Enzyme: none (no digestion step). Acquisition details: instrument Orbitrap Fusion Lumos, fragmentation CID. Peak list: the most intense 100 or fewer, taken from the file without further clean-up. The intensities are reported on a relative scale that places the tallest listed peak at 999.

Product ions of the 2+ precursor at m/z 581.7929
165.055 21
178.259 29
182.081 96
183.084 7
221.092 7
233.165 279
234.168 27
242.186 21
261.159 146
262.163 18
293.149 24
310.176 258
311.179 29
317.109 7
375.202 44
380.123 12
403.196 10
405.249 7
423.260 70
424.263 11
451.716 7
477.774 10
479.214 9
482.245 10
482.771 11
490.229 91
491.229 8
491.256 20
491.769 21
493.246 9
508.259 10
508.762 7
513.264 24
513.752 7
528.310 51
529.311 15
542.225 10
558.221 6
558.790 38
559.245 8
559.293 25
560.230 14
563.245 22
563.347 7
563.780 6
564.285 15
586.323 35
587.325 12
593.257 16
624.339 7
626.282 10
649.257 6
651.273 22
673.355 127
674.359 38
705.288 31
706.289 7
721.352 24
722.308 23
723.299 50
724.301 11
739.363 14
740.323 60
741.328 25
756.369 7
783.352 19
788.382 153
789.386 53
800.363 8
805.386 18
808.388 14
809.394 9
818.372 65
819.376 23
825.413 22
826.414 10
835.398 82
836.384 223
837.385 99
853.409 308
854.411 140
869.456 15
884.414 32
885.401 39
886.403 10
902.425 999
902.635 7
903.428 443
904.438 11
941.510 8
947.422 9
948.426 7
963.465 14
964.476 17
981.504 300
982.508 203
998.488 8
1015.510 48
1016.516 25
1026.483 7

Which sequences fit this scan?
FLNDSYLKY
P(correct): 99%
Could also be: nothing close

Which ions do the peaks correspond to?
* 182.08 = y1
* 183.08 = y1 13C
* 233.17 = a2
* 234.17 = a2 13C
* 242.19 = int LK
* 261.16 = b2
* 262.16 = b2 13C
* 293.15 = y2-NH3
* 310.18 = y2
* 311.18 = y2 13C
* 317.11 = int NDS
* 375.20 = b3
* 405.25 = y3-H2O
* 423.26 = y3
* 424.26 = y3 13C
* 451.72 = y7^2
* 479.21 = int DSYL
* 482.25 = b8-H2O^2
* 490.23 = b4
* 491.23 = b4 13C
* 491.26 = b8^2
* 508.26 = y8^2
* 508.76 = y8^2 13C
* 559.25 = b5-H2O
* 560.23 = b5-NH3
* 586.32 = y4
* 587.33 = y4 13C
* 673.36 = y5
* 674.36 = y5 13C
* 722.31 = b6-H2O
* 723.30 = b6-NH3
* 724.30 = b6-NH3 13C
* 740.32 = b6
* 741.33 = b6 13C
* 788.38 = y6
* 789.39 = y6 13C
* 825.41 = a7
* 826.41 = a7 13C
* 835.40 = b7-H2O
* 836.38 = b7-NH3
* 837.39 = b7-NH3 13C
* 853.41 = b7
* 854.41 = b7 13C
* 884.41 = y7-H2O
* 885.40 = y7-NH3
* 886.40 = y7-NH3 13C
* 902.43 = y7
* 903.43 = y7 13C
* 904.44 = y7 13C2
* 964.48 = b8-NH3
* 981.50 = b8
* 982.51 = b8 13C
* 998.49 = y8-NH3
* 1015.51 = y8
* 1016.52 = y8 13C

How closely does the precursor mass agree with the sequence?
m/z calculated: 581.7926. Resulting error: +0.5 ppm.

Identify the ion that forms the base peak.
m/z 902.425 is identified as y7, representing the last 7 residues (NDSYLKY), charge 1+.